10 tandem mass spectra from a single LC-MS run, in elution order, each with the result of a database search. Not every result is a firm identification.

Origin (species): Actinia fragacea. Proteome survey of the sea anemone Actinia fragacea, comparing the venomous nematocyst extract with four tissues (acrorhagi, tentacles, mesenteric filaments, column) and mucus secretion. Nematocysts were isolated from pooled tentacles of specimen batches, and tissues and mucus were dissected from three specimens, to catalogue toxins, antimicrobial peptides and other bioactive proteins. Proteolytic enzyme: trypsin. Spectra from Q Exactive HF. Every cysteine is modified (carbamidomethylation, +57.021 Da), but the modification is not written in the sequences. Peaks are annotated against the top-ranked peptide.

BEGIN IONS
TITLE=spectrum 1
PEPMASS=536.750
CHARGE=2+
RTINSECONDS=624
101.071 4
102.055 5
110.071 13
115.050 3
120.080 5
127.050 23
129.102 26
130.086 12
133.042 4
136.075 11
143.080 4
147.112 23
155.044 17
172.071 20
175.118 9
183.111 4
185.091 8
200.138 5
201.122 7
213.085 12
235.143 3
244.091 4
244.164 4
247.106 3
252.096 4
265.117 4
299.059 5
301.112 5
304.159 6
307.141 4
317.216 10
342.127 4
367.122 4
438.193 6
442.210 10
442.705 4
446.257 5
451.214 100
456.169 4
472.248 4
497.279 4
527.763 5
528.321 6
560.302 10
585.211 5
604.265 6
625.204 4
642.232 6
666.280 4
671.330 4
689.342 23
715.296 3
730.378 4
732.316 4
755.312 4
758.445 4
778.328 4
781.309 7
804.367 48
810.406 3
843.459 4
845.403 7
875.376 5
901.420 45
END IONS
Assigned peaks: 147.112 is y1, 317.216 is y3, 446.257 is y4, 560.302 is y5, 689.342 is y6, 804.367 is y7, 901.420 is y8, 451.214 is y8++, 172.071 is b2, 129.102 is y1-H2O, 130.086 is y1-NH3, 671.330 is y6-H2O, 442.210 is y8-H2O++, 442.705 is y8-NH3++, 155.044 is b2-NH3, 252.096 is b3-NH3, 367.122 is b4-NH3, 185.091 is int(PD-CO), 213.085 is int(PD), 244.091 is int(EN), 301.112 is int(NEG), 342.127 is int(PDE), 456.169 is int(NPDE), 585.211 is int(PDENE), 642.232 is int(PDENEG), 102.055 is imm E
Peptide matches:
1) GNPDENEGIK (0.99)
Matched intensity: 67% | From protein: Metalloendopeptidase (LOC116298933, A0A6P8I607) | Precursor neutral mass: 1071.485 Da | Specificity: one end was not made by the enzyme

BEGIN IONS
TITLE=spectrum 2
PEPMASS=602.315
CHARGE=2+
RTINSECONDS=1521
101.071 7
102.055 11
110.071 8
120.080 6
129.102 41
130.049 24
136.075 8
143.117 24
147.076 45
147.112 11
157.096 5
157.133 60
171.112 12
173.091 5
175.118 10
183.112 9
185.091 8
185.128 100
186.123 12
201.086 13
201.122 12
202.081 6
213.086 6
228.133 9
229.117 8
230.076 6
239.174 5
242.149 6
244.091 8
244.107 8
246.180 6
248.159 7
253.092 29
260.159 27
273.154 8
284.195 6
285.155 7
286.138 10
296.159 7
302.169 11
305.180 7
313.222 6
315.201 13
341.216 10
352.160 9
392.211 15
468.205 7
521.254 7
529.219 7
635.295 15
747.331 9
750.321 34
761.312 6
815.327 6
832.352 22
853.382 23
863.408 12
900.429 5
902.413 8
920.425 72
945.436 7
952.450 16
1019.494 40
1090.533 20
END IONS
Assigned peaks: 248.159 is y2, 305.180 is y3, 392.211 is y4, 521.254 is y5, 635.295 is y6, 750.321 is y7, 863.408 is y8, 920.425 is y9, 1019.494 is y10, 1090.533 is y11, 185.128 is b2, 284.195 is b3, 341.216 is b4, 102.055 is y1-H2O, 902.413 is y9-H2O, 157.133 is a2, 313.222 is a4, 129.102 is int(VG-CO), 143.117 is int(AV-CO), 157.096 is int(VG), 171.112 is int(AV), 186.123 is int(GK), 201.122 is int(ID-CO), 202.081 is int(DN-CO), 228.133 is int(AVG), 229.117 is int(ID), 230.076 is int(DN), 244.091 is int(NE), 273.154 is int(SGK), 286.138 is int(GID)
Peptide matches:
1) IAVGIDNESGKT (0.99)
Matched intensity: 60% | From protein: DELTA-actitoxin-Afr1a (B9W5G6) | Precursor neutral mass: 1202.615 Da | Specificity: one end was not made by the enzyme

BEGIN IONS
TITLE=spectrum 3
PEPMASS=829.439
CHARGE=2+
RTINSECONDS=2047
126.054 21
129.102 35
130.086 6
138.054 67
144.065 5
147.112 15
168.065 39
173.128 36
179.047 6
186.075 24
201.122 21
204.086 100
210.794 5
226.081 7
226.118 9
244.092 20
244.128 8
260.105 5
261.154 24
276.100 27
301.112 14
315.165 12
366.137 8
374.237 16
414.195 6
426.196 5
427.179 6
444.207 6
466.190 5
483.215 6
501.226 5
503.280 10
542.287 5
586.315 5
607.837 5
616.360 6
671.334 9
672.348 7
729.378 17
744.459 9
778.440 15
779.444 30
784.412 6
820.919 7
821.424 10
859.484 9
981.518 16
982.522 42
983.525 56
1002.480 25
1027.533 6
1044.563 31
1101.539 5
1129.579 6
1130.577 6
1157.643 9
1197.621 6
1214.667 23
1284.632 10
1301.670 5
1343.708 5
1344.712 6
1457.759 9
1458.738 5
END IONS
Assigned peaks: 147.112 is y1, 261.154 is y2, 374.237 is y3, 503.280 is y4, 616.360 is y5, 744.459 is y6, 859.484 is y7, 1044.563 is y9, 1157.643 is y10, 1214.667 is y11, 607.837 is y11++, 1343.708 is y12, 1457.759 is y13, 729.378 is y13++, 201.122 is b2, 315.165 is b3, 444.207 is b4, 501.226 is b5, 671.334 is b7, 1284.632 is b12, 129.102 is y1-H2O, 130.086 is y1-NH3, 244.128 is y2-NH3, 1027.533 is y9-NH3, 426.196 is b4-H2O, 427.179 is b4-NH3, 483.215 is b5-H2O, 173.128 is a2, 820.919 is parent-NH3++, 301.112 is int(NEG), 414.195 is int(LNEG), 821.424 is parent-NH3++ M+1, 1344.712 is y12 M+1
Peptide matches:
1) SLNEGLGQDKLELNK (0.99)
Matched intensity: 41% | From protein: Rootletin-like isoform X1 (LOC116290534, A0A6P8HCS5) | Precursor neutral mass: 1656.863 Da | Specificity: one end was not made by the enzyme

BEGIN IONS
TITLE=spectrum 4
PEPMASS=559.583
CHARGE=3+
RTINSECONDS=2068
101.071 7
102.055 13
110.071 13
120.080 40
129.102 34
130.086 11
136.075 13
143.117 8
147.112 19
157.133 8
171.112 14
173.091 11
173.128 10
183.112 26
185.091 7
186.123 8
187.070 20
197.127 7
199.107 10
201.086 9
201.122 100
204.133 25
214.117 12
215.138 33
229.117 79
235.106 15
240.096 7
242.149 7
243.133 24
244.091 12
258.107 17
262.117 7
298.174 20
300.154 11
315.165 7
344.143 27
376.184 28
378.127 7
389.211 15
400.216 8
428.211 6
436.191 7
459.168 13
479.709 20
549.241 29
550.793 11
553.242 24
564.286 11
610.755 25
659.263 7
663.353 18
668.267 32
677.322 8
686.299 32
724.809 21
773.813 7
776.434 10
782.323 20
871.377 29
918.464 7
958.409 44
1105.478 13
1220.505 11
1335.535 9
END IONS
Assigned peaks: 147.112 is y1, 204.133 is y2, 389.211 is y4, 549.241 is y5, 686.299 is y6, 871.377 is y8, 436.191 is y8++, 958.409 is y9, 479.709 is y9++, 1105.478 is y10, 553.242 is y10++, 1220.505 is y11, 610.755 is y11++, 1335.535 is y12, 668.267 is y12++, 724.809 is y13++, 782.323 is y14++, 229.117 is b2, 129.102 is y1-H2O, 130.086 is y1-NH3, 186.123 is y2-H2O, 315.165 is y3-NH3, 659.263 is y12-H2O++, 773.813 is y14-NH3++, 201.122 is a2, 235.106 is int(FS), 344.143 is int(DLD), 378.127 is int(DDF), 459.168 is int(DLDD), 101.071 is imm Q, 110.071 is imm H, 120.080 is imm F
Peptide matches:
1) IDLDDFSGQHCGQGK (0.99)
Matched intensity: 65% | Precursor neutral mass: 1675.727 Da | Specificity: one end was not made by the enzyme

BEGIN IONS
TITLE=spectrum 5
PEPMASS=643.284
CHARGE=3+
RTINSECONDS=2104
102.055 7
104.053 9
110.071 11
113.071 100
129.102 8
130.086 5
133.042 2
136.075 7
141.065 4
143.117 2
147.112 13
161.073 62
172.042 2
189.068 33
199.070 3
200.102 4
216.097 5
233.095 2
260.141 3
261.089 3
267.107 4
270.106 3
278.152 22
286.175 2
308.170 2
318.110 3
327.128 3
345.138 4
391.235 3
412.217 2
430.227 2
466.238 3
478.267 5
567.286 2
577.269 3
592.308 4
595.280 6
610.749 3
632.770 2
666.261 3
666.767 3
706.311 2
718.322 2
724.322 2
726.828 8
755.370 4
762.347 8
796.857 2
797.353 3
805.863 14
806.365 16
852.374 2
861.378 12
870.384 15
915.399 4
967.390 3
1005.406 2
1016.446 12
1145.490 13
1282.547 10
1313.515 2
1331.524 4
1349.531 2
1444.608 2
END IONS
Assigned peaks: 147.112 is y1, 278.152 is y2, 391.235 is y3, 478.267 is y4, 592.308 is y5, 755.370 is y6, 915.399 is y7, 1016.446 is y8, 1145.490 is y9, 1282.547 is y10, 726.828 is y12++, 762.347 is y13++, 805.863 is y14++, 870.384 is y15++, 189.068 is b2, 318.110 is b3, 129.102 is y1-H2O, 130.086 is y1-NH3, 260.141 is y2-H2O, 632.770 is y10-H2O++, 718.322 is y12-NH3++, 796.857 is y14-H2O++, 797.353 is y14-NH3++, 861.378 is y15-H2O++, 161.073 is a2, 216.097 is int(SAG), 233.095 is int(ME-CO), 261.089 is int(ME), 267.107 is int(HE), 308.170 is int(GIH), 345.138 is int(ESAG), 102.055 is imm E, 104.053 is imm M, 110.071 is imm H, 133.042 is imm C(cam), 136.075 is imm Y, 806.365 is y14++ M+1
Peptide matches:
1) GMESAGIHETCYNSIMK (0.99)
Matched intensity: 67% | From protein: Actin, cytoplasmic-like (LOC116301916, A0A6P8IJM9) | Precursor neutral mass: 1926.830 Da | Specificity: one end was not made by the enzyme

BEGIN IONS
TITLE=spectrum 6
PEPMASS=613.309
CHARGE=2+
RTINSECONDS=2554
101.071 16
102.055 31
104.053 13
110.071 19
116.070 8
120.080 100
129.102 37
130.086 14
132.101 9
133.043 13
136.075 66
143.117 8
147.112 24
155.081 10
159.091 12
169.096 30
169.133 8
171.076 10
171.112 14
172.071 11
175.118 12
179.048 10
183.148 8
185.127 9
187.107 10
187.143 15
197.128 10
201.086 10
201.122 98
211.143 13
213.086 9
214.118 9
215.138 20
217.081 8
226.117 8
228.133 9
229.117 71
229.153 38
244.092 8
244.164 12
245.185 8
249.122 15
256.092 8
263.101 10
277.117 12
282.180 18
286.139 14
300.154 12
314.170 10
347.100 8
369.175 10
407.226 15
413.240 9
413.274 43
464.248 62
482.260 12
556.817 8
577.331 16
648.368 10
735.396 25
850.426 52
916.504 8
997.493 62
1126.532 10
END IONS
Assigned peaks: 147.112 is y1, 407.226 is y3, 464.248 is y4, 577.331 is y5, 648.368 is y6, 735.396 is y7, 850.426 is y8, 997.493 is y9, 1126.532 is y10, 229.117 is b2, 129.102 is y1-H2O, 130.086 is y1-NH3, 201.122 is a2, 143.117 is int(IG-CO), 155.081 is int(GP), 171.112 is int(IG), 185.127 is int(AI), 249.122 is int(EF-CO), 263.101 is int(FN[+0.9840]), 277.117 is int(EF), 102.055 is imm E, 120.080 is imm F, 136.075 is imm Y
Peptide matches:
1) VEFN[+0.9840]SAIGPYK (0.99)
Matched intensity: 59% | From protein: Glutamate dehydrogenase (LOC116302216, A0A6P8IK58) | Precursor neutral mass: 1224.603 Da

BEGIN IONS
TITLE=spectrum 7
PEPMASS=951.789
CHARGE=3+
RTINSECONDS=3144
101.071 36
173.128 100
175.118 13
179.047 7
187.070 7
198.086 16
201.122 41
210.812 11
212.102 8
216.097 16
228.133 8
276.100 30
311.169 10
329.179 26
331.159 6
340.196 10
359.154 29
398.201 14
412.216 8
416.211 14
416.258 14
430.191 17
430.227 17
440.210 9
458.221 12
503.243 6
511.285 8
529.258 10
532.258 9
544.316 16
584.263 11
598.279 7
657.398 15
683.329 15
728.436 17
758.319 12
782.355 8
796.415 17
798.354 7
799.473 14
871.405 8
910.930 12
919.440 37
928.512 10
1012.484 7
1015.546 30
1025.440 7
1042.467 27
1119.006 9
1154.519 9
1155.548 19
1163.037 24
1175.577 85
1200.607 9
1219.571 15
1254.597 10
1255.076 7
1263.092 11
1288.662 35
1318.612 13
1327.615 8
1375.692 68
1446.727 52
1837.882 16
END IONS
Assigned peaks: 758.319 is y7, 871.405 is y8, 1042.467 is y10, 1155.548 is y11, 1837.882 is y17, 919.440 is y17++, 1012.484 is y19++, 1163.037 is y22++, 1219.571 is y23++, 1263.092 is y24++, 201.122 is b2, 329.179 is b3, 416.211 is b4, 187.070 is y2-NH3, 1025.440 is y10-NH3, 910.930 is y17-NH3++, 1154.519 is y22-NH3++, 1318.612 is y25-NH3++, 311.169 is b3-H2O, 398.201 is b4-H2O, 511.285 is b5-H2O, 173.128 is a2, 340.196 is int(PNK), 584.263 is int(PNKED), 683.329 is int(PNKEDV), 101.071 is imm Q
Peptide matches:
1) TVQSLGEDSVPNKEDVIGNLHSCIGNA (0.90)
Matched intensity: 43% | From protein: Outer dynein arm-docking complex subunit 4 (LOC116293695, A0A6P8HWR0) | Precursor neutral mass: 2852.345 Da | Specificity: one end was not made by the enzyme

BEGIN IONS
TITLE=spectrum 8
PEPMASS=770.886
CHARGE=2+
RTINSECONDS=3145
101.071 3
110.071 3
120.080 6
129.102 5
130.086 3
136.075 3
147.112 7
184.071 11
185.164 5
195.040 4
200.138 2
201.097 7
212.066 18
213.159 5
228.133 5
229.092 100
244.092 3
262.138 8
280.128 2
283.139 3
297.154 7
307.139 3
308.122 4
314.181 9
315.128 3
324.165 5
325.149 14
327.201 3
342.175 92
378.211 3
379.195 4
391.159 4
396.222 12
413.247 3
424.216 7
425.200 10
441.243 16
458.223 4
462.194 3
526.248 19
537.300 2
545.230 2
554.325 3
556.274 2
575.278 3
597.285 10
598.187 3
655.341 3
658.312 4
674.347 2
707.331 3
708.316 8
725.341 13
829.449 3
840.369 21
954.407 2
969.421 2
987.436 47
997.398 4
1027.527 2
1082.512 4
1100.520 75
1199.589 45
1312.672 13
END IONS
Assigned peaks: 147.112 is y1, 262.138 is y2, 425.200 is y3, 526.248 is y4, 597.285 is y5, 725.341 is y6, 840.369 is y7, 987.436 is y8, 1100.520 is y9, 1199.589 is y10, 1312.672 is y11, 229.092 is b2, 342.175 is b3, 441.243 is b4, 554.325 is b5, 129.102 is y1-H2O, 130.086 is y1-NH3, 707.331 is y6-H2O, 708.316 is y6-NH3, 969.421 is y8-H2O, 1082.512 is y9-H2O, 212.066 is b2-NH3, 324.165 is b3-H2O, 325.149 is b3-NH3, 424.216 is b4-NH3, 537.300 is b5-NH3, 201.097 is a2, 314.181 is a3, 413.247 is a4, 185.164 is int(LV-CO), 200.138 is int(NL-CO), 213.159 is int(LV), 228.133 is int(NL), 244.092 is int(DQ), 315.128 is int(DQA), 327.201 is int(NLV), 391.159 is int(FDQ), 462.194 is int(FDQA), 101.071 is imm Q, 120.080 is imm F, 136.075 is imm Y
Peptide matches:
1) NNLVLFDQATYDK (0.99)
Matched intensity: 87% | From protein: 40S ribosomal protein S25 (LOC116303144, A0A6P8INN0) | Precursor neutral mass: 1539.757 Da | Specificity: one end was not made by the enzyme

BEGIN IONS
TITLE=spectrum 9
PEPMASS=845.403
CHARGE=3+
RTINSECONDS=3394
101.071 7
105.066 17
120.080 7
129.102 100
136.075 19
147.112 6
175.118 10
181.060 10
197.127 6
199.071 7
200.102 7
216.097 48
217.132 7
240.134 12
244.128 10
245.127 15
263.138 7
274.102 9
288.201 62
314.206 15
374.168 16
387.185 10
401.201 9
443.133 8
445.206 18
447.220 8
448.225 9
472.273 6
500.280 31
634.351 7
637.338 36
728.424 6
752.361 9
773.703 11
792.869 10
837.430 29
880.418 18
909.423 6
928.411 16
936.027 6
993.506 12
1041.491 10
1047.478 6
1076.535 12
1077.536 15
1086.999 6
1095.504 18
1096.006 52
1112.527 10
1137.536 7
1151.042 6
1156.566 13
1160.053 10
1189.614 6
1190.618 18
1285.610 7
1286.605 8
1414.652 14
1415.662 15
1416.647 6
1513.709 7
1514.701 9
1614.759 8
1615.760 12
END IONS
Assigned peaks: none
Peptide matches: none found
Precursor neutral mass: 2533.187 Da

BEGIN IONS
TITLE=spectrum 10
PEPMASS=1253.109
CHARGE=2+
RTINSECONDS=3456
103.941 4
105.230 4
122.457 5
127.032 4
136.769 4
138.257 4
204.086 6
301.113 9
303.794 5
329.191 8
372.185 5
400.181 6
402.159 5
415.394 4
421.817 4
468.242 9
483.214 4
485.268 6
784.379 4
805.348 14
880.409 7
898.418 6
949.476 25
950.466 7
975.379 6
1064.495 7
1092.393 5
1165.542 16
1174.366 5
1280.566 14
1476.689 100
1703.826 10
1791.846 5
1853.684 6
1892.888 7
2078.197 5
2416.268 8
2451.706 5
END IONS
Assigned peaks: 329.191 is y3, 949.476 is y9, 1064.495 is y10, 1165.542 is y11, 1280.566 is y12, 1476.689 is y14, 1703.826 is y17, 301.113 is b3, 400.181 is b4, 784.379 is b8-H2O, 898.418 is b10-H2O, 372.185 is a4
Peptide matches:
1) GQDVLTTSGGIPVDTN[+0.9840]TSTMTVGPR (0.90)
Matched intensity: 59% | From protein: Catalase (LOC116300772, A0A6P8IFP3) | Precursor neutral mass: 2504.203 Da